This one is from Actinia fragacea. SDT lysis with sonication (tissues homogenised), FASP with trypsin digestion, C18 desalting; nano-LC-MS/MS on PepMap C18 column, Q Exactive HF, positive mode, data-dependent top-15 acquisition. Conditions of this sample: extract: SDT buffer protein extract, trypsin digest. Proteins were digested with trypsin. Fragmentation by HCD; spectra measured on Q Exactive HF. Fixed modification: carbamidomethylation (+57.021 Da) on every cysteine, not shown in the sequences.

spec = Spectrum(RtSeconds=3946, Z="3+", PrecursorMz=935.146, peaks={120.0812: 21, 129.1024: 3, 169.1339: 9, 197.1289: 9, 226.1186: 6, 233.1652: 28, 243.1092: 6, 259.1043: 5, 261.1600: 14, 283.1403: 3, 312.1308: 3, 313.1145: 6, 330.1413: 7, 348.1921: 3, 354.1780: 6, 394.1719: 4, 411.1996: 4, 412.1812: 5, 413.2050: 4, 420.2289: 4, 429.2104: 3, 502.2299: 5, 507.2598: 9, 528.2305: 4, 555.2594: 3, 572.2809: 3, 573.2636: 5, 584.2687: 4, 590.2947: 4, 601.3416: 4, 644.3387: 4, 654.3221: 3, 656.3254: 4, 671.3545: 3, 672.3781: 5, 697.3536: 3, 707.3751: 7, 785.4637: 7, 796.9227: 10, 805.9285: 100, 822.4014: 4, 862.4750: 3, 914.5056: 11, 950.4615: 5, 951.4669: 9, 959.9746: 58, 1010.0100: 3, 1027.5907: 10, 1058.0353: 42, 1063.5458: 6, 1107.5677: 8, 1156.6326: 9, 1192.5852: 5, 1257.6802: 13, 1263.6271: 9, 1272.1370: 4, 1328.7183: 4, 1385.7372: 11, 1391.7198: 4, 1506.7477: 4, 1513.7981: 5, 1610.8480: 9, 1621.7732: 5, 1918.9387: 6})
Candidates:
#1 FLSNGAVPVPSIDDKAELQDSISCLK (confidence 0.99)
Share of listed intensity explained: 56% | Bonds covered: 16 of 25 | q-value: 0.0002 | Protein match: Myosin-10-like (LOC116307794, A0A6P8J216) | Order taken from the database: F1-L2, N4-A6, P8-V9, P10-I12, S21-I22, C24-K26
Ions assigned: imm F = 120.08 | y1-H2O = 129.10 | VP-CO internal = 169.13 | VP internal = 197.13 | a2 = 233.17 | NGA internal = 243.11 | SNG internal = 259.10 | b2 = 261.16 | SNGA internal = 330.14 | b3 = 348.19 | PSID internal = 413.21 | y3 = 420.23 | b5-NH3 = 502.23 | y4 = 507.26 | PSIDD internal = 528.23 | b6-H2O = 572.28 | b6-NH3 = 573.26 | b6 = 590.29 | PSIDDK internal = 656.33 | b7-H2O = 671.35 | y6 = 707.38 | y7 = 822.40 | y8 = 950.46 | y17-NH3++ = 951.47 | y17++ = 959.97 | y19++ = 1058.04 | y9 = 1063.55 | y20++ = 1107.57 | y10 = 1192.59 | y11 = 1263.63 | y24++ = 1272.14 | y12 = 1391.72 | y13 = 1506.75 | y14 = 1621.77 | y17 = 1918.94
Probably co-isolated: FLPGAGATEIELANQIAR, charge 2, m/z 936.01; its peaks: y5 = 601.34 | y6 = 672.38 | y7 = 785.46 | y8 = 914.51 | y9 = 1027.59 | y10 = 1156.63 | y11 = 1257.68 | y12 = 1328.72 | y13 = 1385.74 | y15 = 1513.80 | y16 = 1610.85